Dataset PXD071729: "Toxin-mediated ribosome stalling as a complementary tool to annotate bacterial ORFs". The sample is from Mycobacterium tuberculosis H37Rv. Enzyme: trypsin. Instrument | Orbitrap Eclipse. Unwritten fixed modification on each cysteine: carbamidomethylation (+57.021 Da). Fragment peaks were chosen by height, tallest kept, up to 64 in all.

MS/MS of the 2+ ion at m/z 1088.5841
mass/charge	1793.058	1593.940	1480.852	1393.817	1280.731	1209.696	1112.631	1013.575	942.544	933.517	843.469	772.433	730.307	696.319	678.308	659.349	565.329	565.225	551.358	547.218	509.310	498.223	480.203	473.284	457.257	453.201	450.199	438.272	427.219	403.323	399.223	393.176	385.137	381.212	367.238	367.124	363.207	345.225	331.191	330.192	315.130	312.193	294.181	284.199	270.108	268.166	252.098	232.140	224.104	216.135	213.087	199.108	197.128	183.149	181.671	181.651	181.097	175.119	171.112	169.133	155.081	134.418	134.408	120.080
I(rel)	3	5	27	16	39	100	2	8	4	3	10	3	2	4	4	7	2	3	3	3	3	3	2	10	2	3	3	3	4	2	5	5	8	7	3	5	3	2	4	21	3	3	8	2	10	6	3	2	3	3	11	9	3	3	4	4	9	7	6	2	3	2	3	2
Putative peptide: DGPDPTLSLAPVAVALGEQLGR - confident, 98%
PTMs: none | Chemical formula: C95H158N26O32 | Error: +0.0 ppm | Bonds covered: 16 of 21 | Neutral mass: 2175.154 Da
Annotation:
y1 175.119
y2 232.140
y3 345.225
y4 473.284
y6 659.349
y7 772.433
y8 843.469
y9 942.544
y10 1013.575
y12 1209.696
y13 1280.731
y14 1393.817
y15 1480.852
y16 1593.940
b3 270.108
b4 385.137
b7 696.319
b3-H2O 252.098
b4-H2O 367.124
b6-H2O 565.225
b7-H2O 678.308
int. GP 155.081
int. PV-CO 169.133
int. VA 171.112
int. PT-H2O 181.097
int. PV 197.128
int. PT 199.108
int. PD 213.087
int. APV 268.166
int. VAL 284.199
int. PTL-H2O 294.181
int. PTL 312.193
int. GEQ 315.130
int. PTLS 399.223
int. DPTL 427.219
int. PVAVA 438.272
int. PVAVAL 551.358